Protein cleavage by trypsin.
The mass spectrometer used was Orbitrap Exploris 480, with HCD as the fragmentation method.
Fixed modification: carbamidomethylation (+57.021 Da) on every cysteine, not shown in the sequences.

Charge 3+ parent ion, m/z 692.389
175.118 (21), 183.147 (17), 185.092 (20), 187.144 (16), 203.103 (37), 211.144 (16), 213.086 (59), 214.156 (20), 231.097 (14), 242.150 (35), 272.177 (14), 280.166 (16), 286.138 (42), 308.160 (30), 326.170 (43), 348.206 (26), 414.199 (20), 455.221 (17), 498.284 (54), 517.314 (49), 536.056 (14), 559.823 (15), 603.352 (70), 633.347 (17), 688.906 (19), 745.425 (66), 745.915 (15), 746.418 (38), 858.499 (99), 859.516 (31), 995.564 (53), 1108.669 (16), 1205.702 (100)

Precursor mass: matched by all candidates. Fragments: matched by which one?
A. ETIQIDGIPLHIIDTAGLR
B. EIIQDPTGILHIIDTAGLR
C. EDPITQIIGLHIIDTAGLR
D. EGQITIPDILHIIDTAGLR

Choose A, ETIQIDGIPLHIIDTAGLR.

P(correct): 99%
Ion assignments: y1 175.12 | int IP-28 183.15 | a2 203.10 | int IP 211.14 | b2-18 213.09 | int IQ-28 214.16 | b2 231.10 | int IQ 242.15 | int IDG 286.14 | y6-17^2 308.16 | b3-18 326.17 | int QIDG 414.20 | b4-17 455.22 | y9^2 498.28 | y5 517.31 | y11^2 603.35 | y7 745.43 | y14^2 745.92 | y8 858.50 | y9 995.56 | y10 1108.67 | y11 1205.70